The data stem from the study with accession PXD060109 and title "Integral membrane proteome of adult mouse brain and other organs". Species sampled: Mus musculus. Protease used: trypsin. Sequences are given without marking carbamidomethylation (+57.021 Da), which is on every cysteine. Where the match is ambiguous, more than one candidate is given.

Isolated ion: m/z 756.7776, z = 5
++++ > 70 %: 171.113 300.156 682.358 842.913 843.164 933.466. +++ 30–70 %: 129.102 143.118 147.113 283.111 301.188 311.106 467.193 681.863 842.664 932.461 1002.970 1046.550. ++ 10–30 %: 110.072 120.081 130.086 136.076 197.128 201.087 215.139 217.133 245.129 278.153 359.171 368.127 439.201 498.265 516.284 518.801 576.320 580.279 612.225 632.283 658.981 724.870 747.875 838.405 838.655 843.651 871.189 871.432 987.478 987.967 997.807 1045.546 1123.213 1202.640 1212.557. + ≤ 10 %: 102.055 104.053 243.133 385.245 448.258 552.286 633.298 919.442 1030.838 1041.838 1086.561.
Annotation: 147.11 (y1); 278.15 (y2); 518.80 (y8++); 576.32 (y9++); 682.36 (y11++); 919.44 (y15++); 987.97 (y16++); 658.98 (y16+++); 1041.84 (y26+++); 1123.21 (y28+++); 171.11 (b2); 300.16 (b3); 129.10 (y1-H2O); 130.09 (y1-NH3); 143.12 (a2); 359.17 (int. PFN); 102.06 (E immonium); 104.05 (M immonium); 110.07 (H immonium); 120.08 (F immonium); 136.08 (Y immonium)
Hits:
#1 VAEIPFNSTNKYQLSIHETEDPN(+0.98)DNRYLLVMK	toss-up
#2 VAEIPFNSTN(+0.98)KYQLSIHETEDPNDNRYLLVMK	long shot
#3 VAEIPFN(+0.98)STNKYQLSIHETEDPNDNRYLLVMK	long shot
The site of the modification is ambiguous.
Measured neutral mass: 3778.852 Da